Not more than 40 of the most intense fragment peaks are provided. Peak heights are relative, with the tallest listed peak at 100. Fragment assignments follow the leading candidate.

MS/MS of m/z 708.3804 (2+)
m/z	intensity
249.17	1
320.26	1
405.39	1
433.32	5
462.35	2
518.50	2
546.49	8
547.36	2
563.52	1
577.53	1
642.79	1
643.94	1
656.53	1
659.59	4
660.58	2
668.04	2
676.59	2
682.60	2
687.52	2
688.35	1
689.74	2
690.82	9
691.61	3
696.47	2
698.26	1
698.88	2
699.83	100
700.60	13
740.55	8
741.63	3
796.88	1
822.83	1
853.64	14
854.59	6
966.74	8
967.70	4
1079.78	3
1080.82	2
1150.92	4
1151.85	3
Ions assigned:
m/z 433.32: b4-NH3
m/z 546.49: b5-NH3
m/z 547.36: b5-NH3 isotope
m/z 659.59: b6-NH3
m/z 676.59: b6
m/z 699.83: precursor-H2O++
m/z 740.55: y6
m/z 741.63: y6 isotope
m/z 853.64: y7
m/z 854.59: y7 isotope
m/z 966.74: y8
m/z 967.70: y8 isotope
m/z 1079.78: y9
m/z 1080.82: y9 isotope
m/z 1150.92: y10
m/z 1151.85: y10 isotope
Peptide matches:
1. QHALIIYDDLSK [0.99]
Mods: none
Monoisotopic mass: 1414.7456 Da
Intensity explained: 76%
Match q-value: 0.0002
Protein: ATP synthase subunit alpha (atpA, C7B2E9)
Observed mass: 1414.746 Da
Order taken from the database: Q1-H2, Y7-K12

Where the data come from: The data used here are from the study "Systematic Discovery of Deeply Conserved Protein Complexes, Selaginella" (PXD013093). The sample was obtained from Selaginella moellendorffii. Sample details: run type: fraction series; material: green tissue; extract: native protein extract, size exclusion chromatography; fraction: SEC fraction 12. Proteolytic enzyme: trypsin. Run on Orbitrap Fusion Lumos. Fragment masses are of low resolution, good to about 0.5 m/z.